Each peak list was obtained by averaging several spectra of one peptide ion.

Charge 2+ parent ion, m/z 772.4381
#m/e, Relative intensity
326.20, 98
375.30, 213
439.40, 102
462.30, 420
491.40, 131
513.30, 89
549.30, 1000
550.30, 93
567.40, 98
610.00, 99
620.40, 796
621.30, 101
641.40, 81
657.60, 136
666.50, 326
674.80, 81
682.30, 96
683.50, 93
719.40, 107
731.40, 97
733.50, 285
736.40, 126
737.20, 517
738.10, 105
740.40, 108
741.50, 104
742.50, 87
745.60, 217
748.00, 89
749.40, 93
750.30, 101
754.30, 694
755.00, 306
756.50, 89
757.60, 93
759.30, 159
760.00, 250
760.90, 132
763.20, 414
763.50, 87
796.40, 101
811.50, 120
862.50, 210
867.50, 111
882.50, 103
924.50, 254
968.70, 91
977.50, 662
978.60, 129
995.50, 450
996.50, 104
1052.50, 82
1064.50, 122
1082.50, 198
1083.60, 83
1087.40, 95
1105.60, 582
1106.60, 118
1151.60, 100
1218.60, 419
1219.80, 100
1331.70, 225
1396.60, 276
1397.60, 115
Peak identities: 326.20 [b3], 375.30 [y3], 439.40 [b4], 462.30 [y4], 549.30 [y5], 567.40 [b5], 610.00 [y11^2+], 620.40 [y6], 621.30 [y6 isotope], 666.50 [y12^2+], 682.30 [b6], 733.50 [y7], 763.20 [prec-18^2+], 811.50 [b7], 862.50 [y8], 924.50 [b8], 977.50 [y9], 995.50 [b9], 996.50 [b9 isotope], 1082.50 [b10], 1083.60 [b10 isotope], 1105.60 [y10], 1106.60 [y10 isotope], 1151.60 [b11-18], 1218.60 [y11], 1331.70 [y12]
Assignment: IVILQDEIASSSLR, 0.99
Modifications: none; Chemical formula: C67H118N18O23; Calculated monoisotopic mass: 1542.8617 Da; Intensity explained: 58%; Backbone bonds with an ion: 10 of 13; From protein: Nucleoporin alm1 (alm1, Q9UTK5); Species: Schizosaccharomyces pombe

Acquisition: This sample is of Schizosaccharomyces pombe origin. Precursors were fragmented using CID. Fragments were measured at unit resolution, so match them within 0.5 m/z.